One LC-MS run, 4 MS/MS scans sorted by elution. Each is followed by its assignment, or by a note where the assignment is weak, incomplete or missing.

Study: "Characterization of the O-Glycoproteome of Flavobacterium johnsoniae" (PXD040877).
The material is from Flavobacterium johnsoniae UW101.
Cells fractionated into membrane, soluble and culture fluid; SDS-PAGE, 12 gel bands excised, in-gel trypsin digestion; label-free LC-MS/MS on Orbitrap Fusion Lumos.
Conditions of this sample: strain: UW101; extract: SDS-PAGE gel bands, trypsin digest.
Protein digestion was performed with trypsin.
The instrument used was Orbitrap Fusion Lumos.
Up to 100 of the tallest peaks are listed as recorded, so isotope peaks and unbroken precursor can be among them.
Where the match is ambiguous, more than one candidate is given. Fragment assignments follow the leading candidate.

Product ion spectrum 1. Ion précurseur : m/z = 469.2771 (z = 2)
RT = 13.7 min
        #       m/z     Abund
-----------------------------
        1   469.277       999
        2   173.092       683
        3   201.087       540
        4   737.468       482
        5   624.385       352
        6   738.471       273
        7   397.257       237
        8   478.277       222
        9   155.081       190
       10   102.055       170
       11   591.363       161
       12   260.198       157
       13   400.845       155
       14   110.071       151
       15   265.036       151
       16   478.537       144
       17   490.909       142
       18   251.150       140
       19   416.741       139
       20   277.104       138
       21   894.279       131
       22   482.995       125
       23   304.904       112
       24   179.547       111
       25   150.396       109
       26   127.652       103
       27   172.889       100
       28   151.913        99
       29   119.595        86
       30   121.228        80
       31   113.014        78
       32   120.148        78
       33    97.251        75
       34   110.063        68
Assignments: none
Proposed sequence: no confident match
Observed mass: 936.540 Da

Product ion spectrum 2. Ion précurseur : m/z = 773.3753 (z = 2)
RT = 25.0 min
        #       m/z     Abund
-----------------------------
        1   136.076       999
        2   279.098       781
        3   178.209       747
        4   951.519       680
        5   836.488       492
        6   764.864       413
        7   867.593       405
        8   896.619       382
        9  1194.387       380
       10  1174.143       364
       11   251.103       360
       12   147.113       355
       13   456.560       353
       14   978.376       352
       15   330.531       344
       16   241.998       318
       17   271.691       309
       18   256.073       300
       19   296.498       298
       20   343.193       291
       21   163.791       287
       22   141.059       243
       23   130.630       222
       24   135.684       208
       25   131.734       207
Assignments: 147.113 [y1 +K]; 836.488 [y7]; 951.519 [y8 +D]; 279.098 [b2 +YD]; 978.376 [b9-NH3]; 251.103 [a2]; 764.864 [parent-NH3++]; 136.076 [Imm-Y]
Proposed sequence: YDTNTDGEVKLYK, probability 0.85
Modifications: none
Observed mass: 1544.736 Da

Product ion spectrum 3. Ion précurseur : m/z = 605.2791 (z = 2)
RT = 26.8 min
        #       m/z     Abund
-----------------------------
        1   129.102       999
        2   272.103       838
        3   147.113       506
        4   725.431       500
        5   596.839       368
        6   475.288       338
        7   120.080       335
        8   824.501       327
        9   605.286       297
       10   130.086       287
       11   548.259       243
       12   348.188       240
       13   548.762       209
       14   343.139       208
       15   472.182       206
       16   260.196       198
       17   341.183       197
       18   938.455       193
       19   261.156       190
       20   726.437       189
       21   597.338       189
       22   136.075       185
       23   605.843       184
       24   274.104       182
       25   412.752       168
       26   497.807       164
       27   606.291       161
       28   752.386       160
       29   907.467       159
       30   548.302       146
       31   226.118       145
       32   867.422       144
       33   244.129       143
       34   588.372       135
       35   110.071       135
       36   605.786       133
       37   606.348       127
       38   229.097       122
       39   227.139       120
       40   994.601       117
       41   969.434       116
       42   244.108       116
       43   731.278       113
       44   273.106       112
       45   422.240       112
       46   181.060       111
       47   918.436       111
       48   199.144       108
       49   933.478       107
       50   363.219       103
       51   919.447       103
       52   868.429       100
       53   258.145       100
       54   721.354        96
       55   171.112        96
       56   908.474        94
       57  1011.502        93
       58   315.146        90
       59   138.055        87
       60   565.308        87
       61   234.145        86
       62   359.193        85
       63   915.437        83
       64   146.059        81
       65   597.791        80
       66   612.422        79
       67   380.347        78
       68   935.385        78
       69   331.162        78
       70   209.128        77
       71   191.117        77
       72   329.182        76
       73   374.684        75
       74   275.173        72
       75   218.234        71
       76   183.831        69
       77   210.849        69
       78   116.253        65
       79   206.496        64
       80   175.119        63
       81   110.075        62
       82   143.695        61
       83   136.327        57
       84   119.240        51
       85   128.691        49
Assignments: none
Proposed sequence: no confident match
Observed mass: 1208.544 Da

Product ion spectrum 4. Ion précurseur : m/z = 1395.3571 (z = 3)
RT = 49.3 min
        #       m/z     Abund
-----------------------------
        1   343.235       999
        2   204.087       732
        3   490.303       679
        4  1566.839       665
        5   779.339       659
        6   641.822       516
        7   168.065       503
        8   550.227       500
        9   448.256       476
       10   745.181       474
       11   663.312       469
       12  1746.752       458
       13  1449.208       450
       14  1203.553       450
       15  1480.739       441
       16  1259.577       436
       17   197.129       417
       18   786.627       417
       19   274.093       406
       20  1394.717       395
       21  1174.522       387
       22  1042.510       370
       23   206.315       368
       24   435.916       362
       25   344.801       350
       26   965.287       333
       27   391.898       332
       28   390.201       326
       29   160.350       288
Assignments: none
Proposed sequence: unknown
Observed mass: 4183.049 Da